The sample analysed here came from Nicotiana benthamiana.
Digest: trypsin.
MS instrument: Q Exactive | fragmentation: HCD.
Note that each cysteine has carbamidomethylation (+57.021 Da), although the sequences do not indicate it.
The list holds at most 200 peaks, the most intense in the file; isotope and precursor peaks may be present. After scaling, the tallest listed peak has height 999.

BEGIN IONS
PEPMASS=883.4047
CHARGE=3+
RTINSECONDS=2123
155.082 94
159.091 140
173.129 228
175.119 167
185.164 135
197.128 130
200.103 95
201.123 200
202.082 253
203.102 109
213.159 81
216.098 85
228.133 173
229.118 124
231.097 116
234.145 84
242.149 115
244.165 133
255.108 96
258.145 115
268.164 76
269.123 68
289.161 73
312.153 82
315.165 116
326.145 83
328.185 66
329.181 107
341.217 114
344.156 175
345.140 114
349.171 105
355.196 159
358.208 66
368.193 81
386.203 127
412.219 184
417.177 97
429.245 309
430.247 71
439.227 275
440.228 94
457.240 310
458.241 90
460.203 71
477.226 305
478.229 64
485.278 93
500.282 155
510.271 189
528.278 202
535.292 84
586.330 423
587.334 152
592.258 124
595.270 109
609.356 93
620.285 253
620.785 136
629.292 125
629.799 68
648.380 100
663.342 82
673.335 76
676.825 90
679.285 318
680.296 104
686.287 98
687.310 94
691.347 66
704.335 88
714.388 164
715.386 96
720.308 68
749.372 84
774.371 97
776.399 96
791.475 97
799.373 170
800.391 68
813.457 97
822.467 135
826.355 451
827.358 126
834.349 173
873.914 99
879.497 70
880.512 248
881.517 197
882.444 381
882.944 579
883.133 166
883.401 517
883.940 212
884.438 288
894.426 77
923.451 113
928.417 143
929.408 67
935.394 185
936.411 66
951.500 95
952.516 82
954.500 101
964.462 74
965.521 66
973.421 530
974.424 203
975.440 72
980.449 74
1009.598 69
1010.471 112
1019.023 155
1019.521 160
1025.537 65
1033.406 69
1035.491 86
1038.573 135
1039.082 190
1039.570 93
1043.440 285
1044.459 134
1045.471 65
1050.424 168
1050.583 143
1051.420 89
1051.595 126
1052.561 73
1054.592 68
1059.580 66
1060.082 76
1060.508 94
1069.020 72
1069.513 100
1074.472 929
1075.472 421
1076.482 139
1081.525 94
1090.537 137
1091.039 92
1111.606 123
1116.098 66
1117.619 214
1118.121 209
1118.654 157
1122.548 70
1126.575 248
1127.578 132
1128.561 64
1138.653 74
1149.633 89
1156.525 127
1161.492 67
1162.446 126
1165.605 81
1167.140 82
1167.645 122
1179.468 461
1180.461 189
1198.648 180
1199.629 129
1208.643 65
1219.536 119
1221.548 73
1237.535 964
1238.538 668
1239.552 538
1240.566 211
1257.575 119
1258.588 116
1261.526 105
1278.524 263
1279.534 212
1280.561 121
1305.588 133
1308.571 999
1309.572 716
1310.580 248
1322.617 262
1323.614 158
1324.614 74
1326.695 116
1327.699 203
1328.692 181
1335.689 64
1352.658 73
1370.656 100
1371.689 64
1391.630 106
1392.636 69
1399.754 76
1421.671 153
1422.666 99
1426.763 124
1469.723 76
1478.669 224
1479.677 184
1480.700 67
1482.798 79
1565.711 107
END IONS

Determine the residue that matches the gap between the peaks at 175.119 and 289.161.
A residue mass of 114.043, that of asparagine (N), matches the observed gap of 114.042.

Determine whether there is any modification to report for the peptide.
No.

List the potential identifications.
HYGVDNIEDLTLVEDTNNEGMNR (near certain)

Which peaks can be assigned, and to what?
y1	175.119
y2	289.161
y4-NH3	460.203
y4	477.226
y4 isotope	478.229
b11-H2O^2+	620.285
b11-H2O^2+ isotope	620.785
b11^2+	629.292
b11^2+ isotope	629.799
b12-H2O^2+	676.825
b6	686.287
y12-H2O^2+	687.310
y6	720.308
b7	799.373
y7	834.349
parent^3+	883.401
b8	928.417
y8	935.394
y9-NH3	1033.406
b9	1043.440
y9	1050.424
y9 isotope	1051.420
b10	1156.525
y10-NH3	1162.446
y10	1179.468
y10 isotope	1180.461
b22^2+	1237.535
b11	1257.575
b11 isotope	1258.588
y11-NH3	1261.526
y11	1278.524
y11 isotope	1279.534
b12-H2O	1352.658
b12	1370.656
y12	1391.630
y12 isotope	1392.636
b13	1469.723

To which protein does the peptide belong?
Heterogeneous nuclear ribonucleoprotein R-like isoform X1 (LOC104231744, A0A1U7X9H0, Nicotiana sylvestris), residues 310 to 332 (other genes whose proteins hold it: 1).